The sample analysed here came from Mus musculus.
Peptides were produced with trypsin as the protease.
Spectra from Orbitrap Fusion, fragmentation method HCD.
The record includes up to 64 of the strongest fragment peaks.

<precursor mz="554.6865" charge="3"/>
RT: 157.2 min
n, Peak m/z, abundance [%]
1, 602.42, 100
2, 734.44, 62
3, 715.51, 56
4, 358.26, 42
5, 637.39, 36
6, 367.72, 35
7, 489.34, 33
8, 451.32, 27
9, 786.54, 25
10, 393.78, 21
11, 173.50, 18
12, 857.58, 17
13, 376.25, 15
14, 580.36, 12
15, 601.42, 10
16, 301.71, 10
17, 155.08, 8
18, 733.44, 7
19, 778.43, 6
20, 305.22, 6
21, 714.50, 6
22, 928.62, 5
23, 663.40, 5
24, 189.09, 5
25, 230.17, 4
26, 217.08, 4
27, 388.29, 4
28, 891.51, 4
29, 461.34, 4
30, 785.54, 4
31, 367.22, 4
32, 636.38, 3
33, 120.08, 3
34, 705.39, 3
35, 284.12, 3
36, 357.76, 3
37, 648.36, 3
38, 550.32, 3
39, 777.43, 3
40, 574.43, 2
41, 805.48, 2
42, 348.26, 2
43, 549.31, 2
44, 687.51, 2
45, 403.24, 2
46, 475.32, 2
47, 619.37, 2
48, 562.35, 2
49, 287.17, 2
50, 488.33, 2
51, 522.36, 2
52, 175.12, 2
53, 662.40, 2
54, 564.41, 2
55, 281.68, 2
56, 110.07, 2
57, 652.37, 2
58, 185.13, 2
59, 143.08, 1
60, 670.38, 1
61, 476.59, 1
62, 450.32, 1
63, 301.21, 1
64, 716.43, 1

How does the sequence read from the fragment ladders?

The precursor m/z of 554.6865 at charge 3+ translates to a neutral mass of 1661.038 Da.

y ladder (C-terminus first), start = water + proton (19.018):
y1 451.32: +432.30 = K(+304.21)
y2 580.36: +129.04 = E
y3 637.39: +57.03 = G
y4 734.44: +97.05 = P
y5 805.48: +71.04 = A
Step from the last y ion to MH+: 856.56 = an open gap

b-ion ladder, read starting at the N-terminus, from a single proton (1.007):
b1 376.25: +375.24 = A with the terminal +304.21
b2 489.34: +113.09 = L/I
b3 602.42: +113.08 = L/I
b4 715.51: +113.09 = L/I
b5 786.54: +71.03 = A
b6 857.58: +71.04 = A
b7 928.62: +71.04 = A

Match = (tmtpro)-AIILAAAPGEK(tmtpro), mass (calc.) = 1661.037 Da. The mass differences alone cannot distinguish L from I.

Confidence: high
Labelled peaks: 451.32 is y1; 580.36 is y2; 637.39 is y3; 734.44 is y4; 367.72 is y4++; 805.48 is y5; 403.24 is y5++; 376.25 is b1; 489.34 is b2; 602.42 is b3; 715.51 is b4; 786.54 is b5; 857.58 is b6; 928.62 is b7; 562.35 is y2-H2O; 281.68 is y2-H2O++; 619.37 is y3-H2O; 716.43 is y4-H2O; 348.26 is a1; 461.34 is a2; 574.43 is a3; 687.51 is a4; 143.08 is int(AA); 155.08 is int(PG); 185.13 is int(LA); 284.12 is int(PGE); 305.22 is cleaved tag